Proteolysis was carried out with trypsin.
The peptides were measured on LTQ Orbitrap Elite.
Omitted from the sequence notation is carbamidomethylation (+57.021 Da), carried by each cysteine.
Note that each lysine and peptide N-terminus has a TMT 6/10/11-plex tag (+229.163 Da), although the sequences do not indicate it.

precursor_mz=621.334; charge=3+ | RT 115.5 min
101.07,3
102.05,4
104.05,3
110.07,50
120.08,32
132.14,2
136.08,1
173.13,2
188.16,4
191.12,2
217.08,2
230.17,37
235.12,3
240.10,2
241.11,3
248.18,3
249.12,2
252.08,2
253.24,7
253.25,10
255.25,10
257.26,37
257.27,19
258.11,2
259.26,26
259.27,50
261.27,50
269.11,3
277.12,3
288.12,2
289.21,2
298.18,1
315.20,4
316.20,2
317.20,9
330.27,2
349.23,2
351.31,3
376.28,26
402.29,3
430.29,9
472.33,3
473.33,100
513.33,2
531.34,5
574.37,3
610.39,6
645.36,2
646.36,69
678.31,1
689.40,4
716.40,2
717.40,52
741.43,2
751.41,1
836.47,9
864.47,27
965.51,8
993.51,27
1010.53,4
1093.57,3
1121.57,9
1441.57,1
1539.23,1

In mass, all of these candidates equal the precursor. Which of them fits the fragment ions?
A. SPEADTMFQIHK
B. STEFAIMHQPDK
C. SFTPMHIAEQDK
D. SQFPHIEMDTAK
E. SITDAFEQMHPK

Select E (SITDAFEQMHPK). Series b and y, matched ions: 3 for A, 3 for B, 2 for C, 2 for D and 12 for E.

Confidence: 99%
Interpreted peaks: Imm-Q 101.07; Imm-E 102.05; Imm-M 104.05; Imm-H 110.07; Imm-F 120.08; int(TD) 217.08; tag ion 230.17; int(HP) 235.12; int(EQ-18) 240.10; int(MH-28) 241.11; int(FE-28) 249.12; int(EQ) 258.11; int(MH) 269.11; int(FE) 277.12; int(TDA) 288.12; a1 289.21; b1 317.20; y1 376.28; a2 402.29; b2 430.29; y2 473.33; b3-18 513.33; b3 531.34; y3 610.39; b4 646.36; a5 689.40; b5 717.40; y4 741.43; a6 836.47; b6 864.47; a7 965.51; b7 993.51; a8 1093.57; b8 1121.57